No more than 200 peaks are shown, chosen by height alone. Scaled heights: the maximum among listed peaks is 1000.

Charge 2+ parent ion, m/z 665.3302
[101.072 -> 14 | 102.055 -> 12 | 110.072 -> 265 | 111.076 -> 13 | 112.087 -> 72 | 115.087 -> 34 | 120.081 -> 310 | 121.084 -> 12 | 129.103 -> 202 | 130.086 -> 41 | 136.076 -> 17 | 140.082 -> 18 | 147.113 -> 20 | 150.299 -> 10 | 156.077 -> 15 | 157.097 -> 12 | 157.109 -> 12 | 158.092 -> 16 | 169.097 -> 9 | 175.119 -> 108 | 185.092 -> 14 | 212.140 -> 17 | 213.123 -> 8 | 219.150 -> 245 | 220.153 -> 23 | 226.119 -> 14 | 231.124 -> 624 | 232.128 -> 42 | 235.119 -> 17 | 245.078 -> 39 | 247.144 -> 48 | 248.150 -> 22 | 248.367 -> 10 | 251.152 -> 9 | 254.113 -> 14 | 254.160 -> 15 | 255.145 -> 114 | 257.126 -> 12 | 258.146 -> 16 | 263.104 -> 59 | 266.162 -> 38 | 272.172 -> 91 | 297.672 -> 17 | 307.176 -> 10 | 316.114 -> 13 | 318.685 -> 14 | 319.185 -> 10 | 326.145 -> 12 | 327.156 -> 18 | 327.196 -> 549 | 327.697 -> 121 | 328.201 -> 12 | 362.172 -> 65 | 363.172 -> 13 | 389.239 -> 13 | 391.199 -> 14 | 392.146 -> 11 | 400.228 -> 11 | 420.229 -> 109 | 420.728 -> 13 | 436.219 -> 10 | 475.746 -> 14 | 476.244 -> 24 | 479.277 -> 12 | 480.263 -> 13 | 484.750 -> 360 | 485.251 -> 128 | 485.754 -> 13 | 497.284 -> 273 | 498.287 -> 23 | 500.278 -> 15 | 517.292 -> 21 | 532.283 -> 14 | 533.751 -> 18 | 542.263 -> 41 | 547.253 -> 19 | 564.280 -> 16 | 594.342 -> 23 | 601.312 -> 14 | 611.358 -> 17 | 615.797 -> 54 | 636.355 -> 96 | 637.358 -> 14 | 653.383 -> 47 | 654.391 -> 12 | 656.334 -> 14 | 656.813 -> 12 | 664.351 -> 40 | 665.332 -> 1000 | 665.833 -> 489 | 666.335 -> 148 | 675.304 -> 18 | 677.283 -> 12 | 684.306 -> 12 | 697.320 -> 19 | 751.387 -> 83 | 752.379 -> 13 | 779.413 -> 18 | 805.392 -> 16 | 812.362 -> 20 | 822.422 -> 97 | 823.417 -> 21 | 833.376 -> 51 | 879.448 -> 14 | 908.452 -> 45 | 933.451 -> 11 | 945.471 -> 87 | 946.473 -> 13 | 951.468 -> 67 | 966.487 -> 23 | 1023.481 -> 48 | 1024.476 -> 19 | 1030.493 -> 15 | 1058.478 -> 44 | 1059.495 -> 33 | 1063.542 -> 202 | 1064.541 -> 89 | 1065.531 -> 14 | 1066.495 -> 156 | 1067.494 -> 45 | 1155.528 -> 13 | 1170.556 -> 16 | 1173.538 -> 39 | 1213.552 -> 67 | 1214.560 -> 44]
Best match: VFDEADRPQPR
Confidence: secure
Next best: none close
Mods: none
Molecular formula: C57H88N18O19
Precursor error: -1.1 ppm
Share of listed intensity explained: 67%
Bond coverage: 9 of 10
Organism: Neurospora crassa
Explained peaks: parent²⁺ 665.332, y5²⁺ 327.196, parent²⁺ iso1 665.833, y8²⁺ 484.750, imm. F 120.081, y4 497.284, a2 219.150, y9-NH3 1066.495, parent²⁺ iso2 666.335, y8²⁺ iso1 485.251, y5²⁺ iso1 327.697, y2-NH3 255.145, y7²⁺ 420.229, y1 175.119, y7-NH3 822.422, y5-NH3 636.355, y2 272.172, y6-NH3 751.387, imm. R-NH3 112.087, y8-NH3 951.468, y10-NH3 1213.552, b3 362.172, int(FD) 263.104, y10²⁺ 615.797, b7 833.376, b2 247.144, y5 653.383, y9-NH3 iso1 1067.494, y10-NH3 iso1 1214.560, y9²⁺ 542.263, int(DE) 245.078, y4 iso1 498.287, a2 iso1 220.153, y9-NH3²⁺ 533.751, y1-NH3 158.092, y2-H2O 254.160, imm. Q 101.072, y8-H2O²⁺ 475.746, int(PQ) 226.119, parent-H2O²⁺ 656.334, y5-NH3²⁺ 318.685, y5-NH3 iso1 637.358, y4-NH3 480.263, int(DEA) 316.114, b3 iso1 363.172, y7²⁺ iso1 420.728, y8²⁺ iso2 485.754, y5 iso1 654.391, y1-H2O 157.109, parent-NH3²⁺ 656.813, imm. F iso1 121.084, b6 677.283, imm. E 102.055, y5²⁺ iso2 328.201, int(FDE) 392.146, y3 400.228, y5-NH3²⁺ iso1 319.185

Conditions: The sample material stems from Neurospora crassa. Experimental condition: strain: FGSC 2489; genotype: wild type; medium: Vogel's salts, pre-grown on 2% sucrose; treatment: D-galacturonic acid + L-rhamnose; dose: 1 mM each; time: 2 minute. Proteolytic enzyme: trypsin. The spectra were recorded on Q Exactive.